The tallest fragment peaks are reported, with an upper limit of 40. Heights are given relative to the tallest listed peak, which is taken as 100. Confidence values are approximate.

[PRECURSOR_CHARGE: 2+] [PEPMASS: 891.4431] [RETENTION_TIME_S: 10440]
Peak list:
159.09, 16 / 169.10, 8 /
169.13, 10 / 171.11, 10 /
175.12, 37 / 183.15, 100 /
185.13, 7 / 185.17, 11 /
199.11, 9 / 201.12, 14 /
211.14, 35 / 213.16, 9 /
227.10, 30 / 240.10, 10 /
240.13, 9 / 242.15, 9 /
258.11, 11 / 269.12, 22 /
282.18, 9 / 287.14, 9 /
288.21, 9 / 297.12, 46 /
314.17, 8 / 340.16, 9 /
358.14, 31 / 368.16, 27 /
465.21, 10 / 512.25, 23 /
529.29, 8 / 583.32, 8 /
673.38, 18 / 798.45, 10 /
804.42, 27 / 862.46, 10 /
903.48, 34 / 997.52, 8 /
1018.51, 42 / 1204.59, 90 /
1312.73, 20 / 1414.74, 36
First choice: (-17.03)-QAGGAPIWDVMAQWLR
Confidence in the match: 99%
Modified residues: cyclisation to pyroglutamate on the N-terminus | Chemical formula: C82H120N22O21S | Theoretical neutral mass: 1780.8719 Da | Mass error: -0.1 ppm | Matched intensity: 72% | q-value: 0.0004 | Species: Cupriavidus metallidurans | Stretches of unproven order: Q1-G3, A12-W14
Fragment ions:
| m/z | ion |
|---|---|
| 159.09 | imm(W) |
| 169.10 | internal AP |
| 175.12 | y1 |
| 183.15 | internal PI-CO |
| 211.14 | internal PI |
| 240.10 | b3 |
| 269.12 | a4 |
| 282.18 | internal API |
| 288.21 | y2 |
| 297.12 | b4 |
| 340.16 | a5 |
| 368.16 | b5 |
| 465.21 | b6 |
| 512.25 | internal PIWD |
| 673.38 | y5 |
| 804.42 | y6 |
| 903.48 | y7 |
| 1018.51 | y8 |
| 1204.59 | y9 |
| 1414.74 | y11 |

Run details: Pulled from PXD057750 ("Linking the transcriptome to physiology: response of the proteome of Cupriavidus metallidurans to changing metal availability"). The analysed material came from Cupriavidus metallidurans CH34. The sample: medium: Tris-buffered mineral salt medium with sodium gluconate. Protease used: trypsin. The fragmentation method was HCD, and the measurements were made on Orbitrap Exploris 480.